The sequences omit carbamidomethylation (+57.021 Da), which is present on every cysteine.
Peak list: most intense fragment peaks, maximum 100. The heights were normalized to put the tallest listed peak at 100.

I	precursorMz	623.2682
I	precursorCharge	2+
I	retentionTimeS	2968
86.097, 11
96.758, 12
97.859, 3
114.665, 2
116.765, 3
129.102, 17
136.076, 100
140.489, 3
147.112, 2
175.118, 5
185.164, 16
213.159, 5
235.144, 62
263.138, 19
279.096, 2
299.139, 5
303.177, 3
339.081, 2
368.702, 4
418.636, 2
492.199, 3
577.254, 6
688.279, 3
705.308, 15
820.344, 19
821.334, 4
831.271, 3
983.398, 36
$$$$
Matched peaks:
- 175.118: y1 +R
- 303.177: y2 +Q
- 577.254: y4 +CN
- 705.308: y5 +Q
- 820.344: y6 +D
- 983.398: y7 +Y
- 492.199: y7++
- 263.138: b2 +VY
- 688.279: y5-NH3
- 235.144: a2
- 279.096: YD internal
- 136.076: Y immonium
Peptide: VYYDQCNQR
P(correct): 99%
PTMs: only the fixed ones | Monoisotopic mass: 1244.5244 Da | Source protein: Expressed protein (TRIADDRAFT_63614, B3RN48) | Measured neutral mass: 1244.522 Da | Residues whose order the peaks leave open: V1-Y2, C6-N7

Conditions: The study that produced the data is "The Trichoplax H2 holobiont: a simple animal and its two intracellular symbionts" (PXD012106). The sample comes from Trichoplax sp. H2. Recorded for this sample: material: whole animals. Protease: trypsin. Instrument: Q Exactive (fragmentation by HCD).